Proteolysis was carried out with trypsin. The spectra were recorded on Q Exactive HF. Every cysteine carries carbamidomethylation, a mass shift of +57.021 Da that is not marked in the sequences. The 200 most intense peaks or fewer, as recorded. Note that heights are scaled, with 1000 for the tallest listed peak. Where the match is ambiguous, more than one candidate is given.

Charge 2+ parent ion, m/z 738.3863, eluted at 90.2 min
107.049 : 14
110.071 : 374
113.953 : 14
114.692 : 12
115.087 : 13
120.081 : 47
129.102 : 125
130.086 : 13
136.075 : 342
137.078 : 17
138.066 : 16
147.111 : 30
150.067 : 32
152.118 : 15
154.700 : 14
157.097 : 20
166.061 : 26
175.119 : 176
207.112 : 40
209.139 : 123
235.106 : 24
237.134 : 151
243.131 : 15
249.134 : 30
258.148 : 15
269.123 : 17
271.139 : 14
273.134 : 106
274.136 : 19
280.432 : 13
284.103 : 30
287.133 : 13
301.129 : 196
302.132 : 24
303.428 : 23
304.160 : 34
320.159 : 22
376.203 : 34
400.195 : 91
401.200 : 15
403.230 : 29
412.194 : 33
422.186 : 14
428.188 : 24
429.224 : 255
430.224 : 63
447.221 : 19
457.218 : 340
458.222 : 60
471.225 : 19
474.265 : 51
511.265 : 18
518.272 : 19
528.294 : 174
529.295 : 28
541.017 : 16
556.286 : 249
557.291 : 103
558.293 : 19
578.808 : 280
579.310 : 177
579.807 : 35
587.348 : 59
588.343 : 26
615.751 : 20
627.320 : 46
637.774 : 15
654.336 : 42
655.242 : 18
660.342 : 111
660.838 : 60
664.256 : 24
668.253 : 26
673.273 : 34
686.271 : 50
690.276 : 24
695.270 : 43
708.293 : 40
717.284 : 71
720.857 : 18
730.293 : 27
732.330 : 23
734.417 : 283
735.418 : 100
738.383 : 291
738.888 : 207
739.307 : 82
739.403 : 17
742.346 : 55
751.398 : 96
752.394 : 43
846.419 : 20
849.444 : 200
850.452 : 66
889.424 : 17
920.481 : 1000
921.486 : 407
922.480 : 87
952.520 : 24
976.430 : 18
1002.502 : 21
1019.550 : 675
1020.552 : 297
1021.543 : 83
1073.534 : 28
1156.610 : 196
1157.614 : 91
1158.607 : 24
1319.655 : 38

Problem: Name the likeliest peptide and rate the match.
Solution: GVYHVADFLAVER
Est. probability: 99%

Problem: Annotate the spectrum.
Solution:
ion	m/z
imm. H	110.07
imm. F	120.08
a2	129.10
imm. Y	136.08
imm. Y 13C	137.08
b2	157.10
y1	175.12
internal HV-CO	209.14
internal HV	237.13
internal YH-CO	273.13
internal YH-CO 13C	274.14
y2-NH3	287.13
internal YH	301.13
internal YH 13C	302.13
y2	304.16
b3	320.16
internal VYH	400.20
internal VYH 13C	401.20
y3	403.23
a4	429.22
a4 13C	430.22
internal ADFL	447.22
b4	457.22
b4 13C	458.22
y4	474.27
a5	528.29
a5 13C	529.30
b5	556.29
b5 13C	557.29
b5 13C2	558.29
y10++	578.81
y10++ 13C	579.31
y10++ 13C2	579.81
y5	587.35
b6	627.32
y11++	660.34
y11++ 13C	660.84
y6	734.42
y6 13C	735.42
parent++	738.38
parent++ 13C	738.89
b7	742.35
y7	849.44
y7 13C	850.45
b8	889.42
y8	920.48
y8 13C	921.49
b9	1002.50
y9	1019.55
y9 13C	1020.55
b10	1073.53
y10	1156.61
y10 13C	1157.61

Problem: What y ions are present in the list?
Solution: y1, y2, y3, y4, y5, y6, y7, y8, y9, y10 and y11.

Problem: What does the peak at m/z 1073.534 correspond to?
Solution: m/z 1073.534 is identified as b10, representing the first 10 residues (GVYHVADFLA), charge 1+.

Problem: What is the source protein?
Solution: Lyase (BATR1942_08790, A0ABM5LXT6), residues 54 to 66.

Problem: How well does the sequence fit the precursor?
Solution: Error in ppm: +0.8 (calculated m/z 738.3857).